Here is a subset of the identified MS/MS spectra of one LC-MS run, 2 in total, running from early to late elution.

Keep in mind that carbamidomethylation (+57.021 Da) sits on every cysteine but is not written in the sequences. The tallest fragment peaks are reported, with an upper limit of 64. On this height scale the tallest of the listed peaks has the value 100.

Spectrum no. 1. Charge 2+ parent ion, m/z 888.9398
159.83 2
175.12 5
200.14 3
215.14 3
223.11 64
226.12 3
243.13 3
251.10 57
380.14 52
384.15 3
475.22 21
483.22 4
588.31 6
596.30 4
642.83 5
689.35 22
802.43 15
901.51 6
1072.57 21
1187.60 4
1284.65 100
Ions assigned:
y1 175.12
y4 475.22
y5 588.31
y6 689.35
y7 802.43
y8 901.51
y10 1072.57
y11 1187.60
y12 1284.65
y12++ 642.83
b2 251.10
b3 380.14
a2 223.11
int. IT 215.14
int. EL 243.13
int. PDGN 384.15
int. PDGNV 483.22
int. PDGNVI 596.30
Peptide matches:
1. SYELPDGNVITIGNER [0.99]
Measured neutral mass: 1775.865 Da

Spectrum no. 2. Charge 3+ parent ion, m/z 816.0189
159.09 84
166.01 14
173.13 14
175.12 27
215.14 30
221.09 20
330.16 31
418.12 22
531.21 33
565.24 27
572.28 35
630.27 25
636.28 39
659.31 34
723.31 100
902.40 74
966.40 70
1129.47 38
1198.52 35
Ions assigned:
y1 175.12
y4 565.24
y5 636.28
y6 723.31
y8 966.40
y9 1129.47
b2 215.14
b3 330.16
y6-CH4SO 659.31
y8-CH4SO 902.40
int. YG 221.09
int. PCCL 531.21
int. PCCLV 630.27
immonium W 159.09
Peptide matches:
1. LTDAPCCLVTGEYGWSANM[Oxidation]ER [0.90]
Measured neutral mass: 2445.035 Da

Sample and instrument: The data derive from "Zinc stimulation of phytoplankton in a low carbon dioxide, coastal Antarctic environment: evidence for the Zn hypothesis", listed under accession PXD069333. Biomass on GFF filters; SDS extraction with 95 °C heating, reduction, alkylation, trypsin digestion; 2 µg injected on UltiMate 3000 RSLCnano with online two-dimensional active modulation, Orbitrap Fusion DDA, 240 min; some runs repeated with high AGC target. Sample details: organism: marine phytoplankton community (marine metagenome); material: seawater particulate biomass on GFF filter; setting: coastal Antarctic surface ocean, shipboard incubation; treatment: unamended control. The enzyme used for digestion was trypsin. Instrument = Orbitrap Fusion.